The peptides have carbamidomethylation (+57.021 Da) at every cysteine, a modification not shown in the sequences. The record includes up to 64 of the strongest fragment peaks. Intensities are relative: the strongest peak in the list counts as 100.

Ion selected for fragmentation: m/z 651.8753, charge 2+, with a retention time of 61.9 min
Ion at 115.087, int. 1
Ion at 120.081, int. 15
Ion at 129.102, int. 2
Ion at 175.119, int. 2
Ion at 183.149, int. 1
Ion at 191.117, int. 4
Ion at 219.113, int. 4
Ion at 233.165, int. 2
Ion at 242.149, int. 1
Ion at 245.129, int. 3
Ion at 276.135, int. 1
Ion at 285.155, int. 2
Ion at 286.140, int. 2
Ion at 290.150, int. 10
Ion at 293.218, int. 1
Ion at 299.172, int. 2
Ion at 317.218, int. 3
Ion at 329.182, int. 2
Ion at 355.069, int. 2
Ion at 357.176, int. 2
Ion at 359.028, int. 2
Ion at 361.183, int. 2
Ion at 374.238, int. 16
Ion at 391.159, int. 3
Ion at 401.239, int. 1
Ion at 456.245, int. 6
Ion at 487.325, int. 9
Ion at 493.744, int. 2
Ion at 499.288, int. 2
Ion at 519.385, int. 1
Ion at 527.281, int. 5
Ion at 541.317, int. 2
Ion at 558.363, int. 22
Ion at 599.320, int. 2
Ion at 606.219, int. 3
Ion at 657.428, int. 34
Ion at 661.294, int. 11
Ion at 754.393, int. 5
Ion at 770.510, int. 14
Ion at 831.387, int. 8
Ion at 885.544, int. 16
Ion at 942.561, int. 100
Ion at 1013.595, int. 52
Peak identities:
y3: 317.218
y4: 374.238
y5: 487.325
y6: 558.363
y7: 657.428
y8: 770.510
y9: 885.544
y10: 942.561
y11: 1013.595
b3: 290.150
b4: 361.183
y1-H2O: 129.102
a2: 115.087
int AF-CO: 191.117
int AF: 219.113
int AIG: 242.149
int FAG: 276.135
int GDI: 286.140
int AIGG: 299.172
int AGDI: 357.176
int FAGD: 391.159
imm(F): 120.081
Peptide call: AAFAGDIVAIGGLK
Posterior probability: 0.99
Monoisotopic mass: 1301.7343 Da
Matched intensity: 83%
Bond coverage: 9 of 13
Protein's organism: Chlamydomonas reinhardtii
Measured neutral mass: 1301.736 Da
Order taken from the database: A1-F3, G12-K14

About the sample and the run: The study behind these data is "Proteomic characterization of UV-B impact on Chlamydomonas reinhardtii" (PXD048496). The sample was sourced from Chlamydomonas reinhardtii. Experimental condition: material: cells, membrane-enriched pellet; treatment: control (UV-B blocked); time: 16 h; medium: High Salt Medium. Enzyme: trypsin. Acquired on Q Exactive HF.